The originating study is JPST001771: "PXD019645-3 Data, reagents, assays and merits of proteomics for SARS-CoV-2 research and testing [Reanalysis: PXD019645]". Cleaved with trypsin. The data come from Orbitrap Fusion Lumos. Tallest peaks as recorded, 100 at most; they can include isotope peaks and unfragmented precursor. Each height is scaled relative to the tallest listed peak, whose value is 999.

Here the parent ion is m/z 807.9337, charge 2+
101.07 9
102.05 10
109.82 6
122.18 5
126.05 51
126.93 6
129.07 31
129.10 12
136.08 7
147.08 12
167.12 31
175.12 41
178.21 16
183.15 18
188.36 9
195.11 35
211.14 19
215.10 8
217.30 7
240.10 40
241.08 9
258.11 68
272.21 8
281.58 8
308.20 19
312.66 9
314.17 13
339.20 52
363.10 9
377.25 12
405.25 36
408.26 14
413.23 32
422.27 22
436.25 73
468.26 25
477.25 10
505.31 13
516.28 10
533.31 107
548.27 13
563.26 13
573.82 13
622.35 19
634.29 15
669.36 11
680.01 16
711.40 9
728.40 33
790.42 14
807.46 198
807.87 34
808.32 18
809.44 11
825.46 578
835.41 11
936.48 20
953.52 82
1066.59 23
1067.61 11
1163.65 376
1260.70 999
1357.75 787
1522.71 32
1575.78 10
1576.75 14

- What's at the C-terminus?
  R, arginine.

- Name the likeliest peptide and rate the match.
  EQPPPLQPPQQSIR
Posterior probability: 0.99
Alternative assignments: none found

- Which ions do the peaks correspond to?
  101.07 Q immonium, 102.05 a1, 167.12 internal PP-28, 175.12 y1, 183.15 internal PL-28, 195.11 internal PP, 211.14 internal PL, 240.10 b2-18, 241.08 b2-17, 258.11 b2, 308.20 internal PPL, 339.20 internal PLQ, 405.25 internal PPPL, 413.23 y7(2+), 436.25 internal PPLQ, 468.26 y8-18(2+), 533.31 internal PPPLQ, 573.82 y10-17(2+), 622.35 y11-17(2+), 728.40 y6, 825.46 y7, 936.48 y8-17, 953.52 y8, 1066.59 y9, 1163.65 y10, 1260.70 y11, 1357.75 y12

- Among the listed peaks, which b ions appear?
  b2.

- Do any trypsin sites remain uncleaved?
  It has none.

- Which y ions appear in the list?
  y1, y6, y7, y8, y9, y10, y11 and y12.